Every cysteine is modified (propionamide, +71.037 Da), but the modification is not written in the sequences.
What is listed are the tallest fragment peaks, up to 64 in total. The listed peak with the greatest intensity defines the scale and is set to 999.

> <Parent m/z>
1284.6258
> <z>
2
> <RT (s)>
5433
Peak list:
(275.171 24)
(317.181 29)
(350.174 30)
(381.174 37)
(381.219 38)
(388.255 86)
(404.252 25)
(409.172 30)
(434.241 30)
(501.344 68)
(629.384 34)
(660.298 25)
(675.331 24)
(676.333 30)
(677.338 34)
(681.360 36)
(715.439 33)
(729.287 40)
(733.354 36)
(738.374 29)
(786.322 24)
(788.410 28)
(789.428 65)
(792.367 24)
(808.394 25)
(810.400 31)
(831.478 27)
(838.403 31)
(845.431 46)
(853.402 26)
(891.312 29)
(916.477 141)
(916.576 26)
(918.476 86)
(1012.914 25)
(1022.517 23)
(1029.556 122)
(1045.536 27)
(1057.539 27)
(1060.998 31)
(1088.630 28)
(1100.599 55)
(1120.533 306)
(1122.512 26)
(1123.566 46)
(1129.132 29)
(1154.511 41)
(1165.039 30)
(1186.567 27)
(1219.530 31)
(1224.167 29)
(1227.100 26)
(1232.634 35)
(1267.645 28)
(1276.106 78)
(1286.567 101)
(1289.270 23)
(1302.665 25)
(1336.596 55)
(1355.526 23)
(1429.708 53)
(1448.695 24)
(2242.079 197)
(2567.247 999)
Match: VVAYFETTDQILDNEDDVLIQK
Confidence in the match: 90%
Formula: C114H178N26O41
Monoisotopic mass: 2567.2643 Da
Backbone bonds with an ion: 6 of 21
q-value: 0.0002
Protein: DENN domain-containing protein 5B (DENND5B, Q6ZUT9)
Residues: 1158-1179
Organism: Homo sapiens
Residues the ladder does not order: V1-T7, T8-I11, L12-D16, D17-V18, Q21-K22
Labelled peaks: y3 at 388.255, precursor-NH3^2 at 1276.106, y4 at 501.344, y6 at 715.439, b7 at 810.400, b11 at 1267.645, y2 at 275.171

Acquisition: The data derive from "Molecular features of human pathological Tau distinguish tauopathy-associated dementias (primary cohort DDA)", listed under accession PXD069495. The biological source of the sample is Homo sapiens. Experimental condition: material: cerebral cortex; clinical group: chronic traumatic encephalopathy; extract: sarkosyl-insoluble fraction. Proteins were proteolysed with trypsin. Recorded on timsTOF Pro.